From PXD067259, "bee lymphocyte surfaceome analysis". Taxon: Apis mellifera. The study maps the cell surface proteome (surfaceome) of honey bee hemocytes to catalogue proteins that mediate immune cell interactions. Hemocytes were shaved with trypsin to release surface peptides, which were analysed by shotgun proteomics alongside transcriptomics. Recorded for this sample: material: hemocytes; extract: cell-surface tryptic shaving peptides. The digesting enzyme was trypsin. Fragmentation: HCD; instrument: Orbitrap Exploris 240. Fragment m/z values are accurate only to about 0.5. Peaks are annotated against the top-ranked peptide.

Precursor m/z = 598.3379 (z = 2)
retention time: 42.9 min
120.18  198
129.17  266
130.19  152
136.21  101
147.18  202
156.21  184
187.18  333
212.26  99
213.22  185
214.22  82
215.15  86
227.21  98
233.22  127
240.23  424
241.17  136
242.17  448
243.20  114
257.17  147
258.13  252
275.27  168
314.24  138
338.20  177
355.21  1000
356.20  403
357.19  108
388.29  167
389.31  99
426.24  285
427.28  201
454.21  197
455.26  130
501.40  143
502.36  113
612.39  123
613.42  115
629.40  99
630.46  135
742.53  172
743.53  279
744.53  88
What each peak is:
355.21,b3+
240.23,b2+
426.24,a4+
129.17,y1-H2O+
147.18,y1+
454.21,b4+
338.20,b3-NH3+
742.53,y6+
275.27,y2+
388.29,y3+
257.17,y2-H2O+
501.40,y4+
612.39,y5-NH3+
629.40,y5+
ID: [Gln->pyro-Glu]-QQDVIQLLQK
Chance of being right: 99%
Modifications: cyclisation to pyroglutamate on the N-terminus
Monoisotopic mass: 1194.6608 Da
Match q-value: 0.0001
Protein: Hexamerin 110 (Hex110, A0A7M6UMR7)
Taxon: Apis mellifera
Observed mass: 1194.661 Da